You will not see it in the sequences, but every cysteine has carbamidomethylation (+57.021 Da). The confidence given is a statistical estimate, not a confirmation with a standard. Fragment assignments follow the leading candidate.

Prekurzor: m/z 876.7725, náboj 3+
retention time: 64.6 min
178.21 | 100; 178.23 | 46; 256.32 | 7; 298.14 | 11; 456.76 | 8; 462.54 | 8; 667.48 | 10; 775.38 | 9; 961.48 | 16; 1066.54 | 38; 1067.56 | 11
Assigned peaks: 961.48 y16++; 1066.54 y18++ +PL; 298.14 b3 +[Gln->pyro-Glu]-QSV
Match: [Gln->pyro-Glu]-QSVAQPLGPENLHGEQK[GG]IEAETR
Certainty: weak
Neutral mass: 2627.296 Da

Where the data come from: The origin of the sample is Homo sapiens. Cleavage enzyme: trypsin. Instrument used: Orbitrap Fusion Lumos. Fragmentation used: HCD.